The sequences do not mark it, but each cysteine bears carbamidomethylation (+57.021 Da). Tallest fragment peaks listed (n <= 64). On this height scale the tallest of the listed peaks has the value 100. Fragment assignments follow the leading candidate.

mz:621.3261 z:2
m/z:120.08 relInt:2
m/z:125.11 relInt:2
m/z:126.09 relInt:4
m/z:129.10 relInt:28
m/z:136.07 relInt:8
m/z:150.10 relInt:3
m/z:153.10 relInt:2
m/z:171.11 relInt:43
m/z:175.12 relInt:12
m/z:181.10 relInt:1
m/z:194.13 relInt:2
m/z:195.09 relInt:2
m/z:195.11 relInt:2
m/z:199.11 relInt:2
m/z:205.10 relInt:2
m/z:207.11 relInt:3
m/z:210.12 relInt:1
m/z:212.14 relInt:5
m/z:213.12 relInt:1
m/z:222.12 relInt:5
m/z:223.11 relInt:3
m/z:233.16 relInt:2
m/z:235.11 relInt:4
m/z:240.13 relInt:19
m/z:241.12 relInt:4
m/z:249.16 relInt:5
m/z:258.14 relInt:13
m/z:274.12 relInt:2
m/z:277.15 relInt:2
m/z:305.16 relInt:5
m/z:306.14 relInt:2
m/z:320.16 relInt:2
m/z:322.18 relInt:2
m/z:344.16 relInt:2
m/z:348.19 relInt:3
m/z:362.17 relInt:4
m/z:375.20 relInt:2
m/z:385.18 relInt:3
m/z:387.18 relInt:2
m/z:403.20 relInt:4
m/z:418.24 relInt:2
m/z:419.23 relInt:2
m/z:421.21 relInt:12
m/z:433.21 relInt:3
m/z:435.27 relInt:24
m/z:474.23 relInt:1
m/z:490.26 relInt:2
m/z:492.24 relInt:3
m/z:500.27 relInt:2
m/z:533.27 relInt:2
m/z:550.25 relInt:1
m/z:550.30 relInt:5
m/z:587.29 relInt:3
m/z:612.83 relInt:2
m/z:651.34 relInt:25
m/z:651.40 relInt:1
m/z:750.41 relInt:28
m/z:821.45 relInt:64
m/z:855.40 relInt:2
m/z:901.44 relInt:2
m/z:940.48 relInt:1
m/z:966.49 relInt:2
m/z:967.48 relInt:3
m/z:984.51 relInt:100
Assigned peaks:
* 120.08 = imm(F)
* 136.07 = imm(Y)
* 171.11 = internal-AV
* 175.12 = y1
* 207.11 = internal-YA-28
* 235.11 = internal-YA
* 240.13 = b2-18
* 241.12 = b2-17
* 258.14 = b2
* 305.16 = y2-17
* 322.18 = y2
* 387.18 = internal-AVTD
* 403.20 = b3-18
* 418.24 = y3-17
* 421.21 = b3
* 435.27 = y3
* 474.23 = b4-18
* 492.24 = b4
* 533.27 = y4-17
* 550.30 = y4
* 651.34 = y5
* 750.41 = y6
* 821.45 = y7
* 966.49 = y8-18
* 967.48 = y8-17
* 984.51 = y8
Rank 1: [Acetyl]-SKYAVTDLFR
Confidence in the match: 80%
Competing matches: SK[Acetyl]YAVTDLFR - 5%; other - 15%
Neutral mass: 1240.638 Da

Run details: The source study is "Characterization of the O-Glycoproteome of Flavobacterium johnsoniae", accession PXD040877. Species sampled: Flavobacterium johnsoniae UW101. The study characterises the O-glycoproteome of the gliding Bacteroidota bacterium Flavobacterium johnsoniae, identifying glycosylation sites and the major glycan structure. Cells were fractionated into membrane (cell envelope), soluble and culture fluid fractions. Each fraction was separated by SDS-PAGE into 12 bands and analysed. The sample: strain: UW101; material: soluble fraction; extract: SDS-PAGE gel bands, trypsin digest. The enzyme used for digestion was trypsin. Instrument = Orbitrap Fusion Lumos.